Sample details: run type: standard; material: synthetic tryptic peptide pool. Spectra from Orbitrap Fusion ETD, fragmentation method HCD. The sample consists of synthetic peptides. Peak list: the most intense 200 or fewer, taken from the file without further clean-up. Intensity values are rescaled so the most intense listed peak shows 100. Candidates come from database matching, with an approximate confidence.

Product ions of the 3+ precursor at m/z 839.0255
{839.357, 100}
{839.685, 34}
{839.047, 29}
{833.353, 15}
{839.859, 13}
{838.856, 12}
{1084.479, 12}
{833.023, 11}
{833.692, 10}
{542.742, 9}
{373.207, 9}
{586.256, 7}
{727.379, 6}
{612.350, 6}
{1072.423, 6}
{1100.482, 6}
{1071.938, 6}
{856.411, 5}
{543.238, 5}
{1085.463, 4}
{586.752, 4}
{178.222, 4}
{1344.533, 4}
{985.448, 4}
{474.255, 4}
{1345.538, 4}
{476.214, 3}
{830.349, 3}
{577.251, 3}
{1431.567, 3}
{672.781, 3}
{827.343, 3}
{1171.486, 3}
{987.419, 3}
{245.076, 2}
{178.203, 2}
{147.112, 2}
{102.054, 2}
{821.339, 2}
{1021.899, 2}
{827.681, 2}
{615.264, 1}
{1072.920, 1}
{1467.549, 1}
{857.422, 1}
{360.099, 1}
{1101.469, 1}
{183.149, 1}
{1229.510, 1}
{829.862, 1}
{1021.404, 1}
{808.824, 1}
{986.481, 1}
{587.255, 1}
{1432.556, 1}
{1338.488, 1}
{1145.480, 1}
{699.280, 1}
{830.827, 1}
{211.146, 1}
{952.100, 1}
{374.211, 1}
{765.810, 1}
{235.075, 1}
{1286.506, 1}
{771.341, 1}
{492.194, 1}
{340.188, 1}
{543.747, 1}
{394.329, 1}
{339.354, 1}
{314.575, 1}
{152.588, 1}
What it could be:
* RPSTAVDEEDEDSPSEC(+57.02)HTPEK: 99%
PTMs: carbamidomethylation on C17; Monoisotopic mass: 2514.0453 Da; Precursor mass error: +3.7 ppm; Backbone bonds with an ion: 13 of 21; Order not fixed by the main ion series: R1-V6, S15-E16, C17-H18, P20-E21
Marked peaks:
* 102.054 = imm E
* 147.112 = y1
* 245.076 = int. DE
* 360.099 = int. DED
* 373.207 = y3
* 374.211 = y3 iso1
* 474.255 = y4
* 542.742 = y9^2
* 543.238 = y9^2 iso1
* 543.747 = y9^2 iso2
* 577.251 = y10-18^2
* 586.256 = y10^2
* 586.752 = y10^2 iso1
* 587.255 = y10^2 iso2
* 612.350 = b6
* 615.264 = b11^2
* 672.781 = b12^2
* 699.280 = y12-18^2
* 727.379 = b7
* 765.810 = y13^2
* 771.341 = y6
* 821.339 = y14-18^2
* 830.349 = y14^2
* 833.023 = prec-18^3
* 833.353 = prec-18^3 iso1
* 833.692 = prec-18^3 iso2
* 856.411 = b8
* 857.422 = b8 iso1
* 985.448 = b9
* 987.419 = y8
* 1021.404 = b18^2
* 1021.899 = b18^2 iso1
* 1071.938 = b19^2
* 1072.423 = b19^2 iso1
* 1072.920 = b19^2 iso2
* 1084.479 = y9
* 1100.482 = b10
* 1101.469 = b10 iso1
* 1171.486 = y10
* 1229.510 = b11
* 1286.506 = y11
* 1344.533 = b12
* 1345.538 = b12 iso1
* 1431.567 = b13
* 1432.556 = b13 iso1